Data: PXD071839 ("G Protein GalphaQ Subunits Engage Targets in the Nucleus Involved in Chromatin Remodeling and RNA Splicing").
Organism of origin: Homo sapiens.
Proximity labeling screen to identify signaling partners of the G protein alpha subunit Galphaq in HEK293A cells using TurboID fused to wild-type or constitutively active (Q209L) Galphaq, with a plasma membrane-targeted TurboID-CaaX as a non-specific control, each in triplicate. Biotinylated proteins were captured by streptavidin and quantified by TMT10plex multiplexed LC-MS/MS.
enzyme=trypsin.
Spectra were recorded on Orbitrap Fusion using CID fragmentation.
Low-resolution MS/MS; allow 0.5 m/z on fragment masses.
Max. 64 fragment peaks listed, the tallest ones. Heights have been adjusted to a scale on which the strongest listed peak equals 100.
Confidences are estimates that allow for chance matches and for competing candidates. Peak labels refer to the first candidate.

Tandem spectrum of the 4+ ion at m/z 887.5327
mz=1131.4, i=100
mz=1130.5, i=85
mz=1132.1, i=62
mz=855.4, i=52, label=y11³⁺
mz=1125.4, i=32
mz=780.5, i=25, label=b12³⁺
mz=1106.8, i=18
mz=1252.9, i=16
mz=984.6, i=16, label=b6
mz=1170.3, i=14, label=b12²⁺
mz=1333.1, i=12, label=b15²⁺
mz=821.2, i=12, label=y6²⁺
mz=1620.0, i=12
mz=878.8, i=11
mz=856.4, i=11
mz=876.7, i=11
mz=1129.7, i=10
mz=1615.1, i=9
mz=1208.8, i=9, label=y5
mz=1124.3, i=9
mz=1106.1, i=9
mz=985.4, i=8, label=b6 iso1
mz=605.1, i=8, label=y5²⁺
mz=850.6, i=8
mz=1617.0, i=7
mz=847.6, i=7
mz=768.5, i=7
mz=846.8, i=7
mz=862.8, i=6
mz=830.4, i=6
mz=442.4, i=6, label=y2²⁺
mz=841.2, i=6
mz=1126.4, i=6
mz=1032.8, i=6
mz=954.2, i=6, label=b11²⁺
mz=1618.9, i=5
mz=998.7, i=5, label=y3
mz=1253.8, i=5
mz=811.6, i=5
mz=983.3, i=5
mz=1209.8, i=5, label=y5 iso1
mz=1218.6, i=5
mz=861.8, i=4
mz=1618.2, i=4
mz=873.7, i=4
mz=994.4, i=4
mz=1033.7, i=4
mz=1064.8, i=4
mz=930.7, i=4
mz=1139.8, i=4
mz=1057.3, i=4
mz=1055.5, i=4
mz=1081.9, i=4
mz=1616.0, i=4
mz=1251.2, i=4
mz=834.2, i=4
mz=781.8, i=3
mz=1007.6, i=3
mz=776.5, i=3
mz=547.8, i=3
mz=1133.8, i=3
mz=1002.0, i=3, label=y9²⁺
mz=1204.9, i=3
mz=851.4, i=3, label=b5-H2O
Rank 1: [+304.2071]-NISYSDK[+304.2071]EFTIK[+304.2071]PLDK[+304.2071]K[+304.2071], probability 99%
Matched intensity: 25%
Protein: Merlin (NF2, P35240)
Protein's organism: Homo sapiens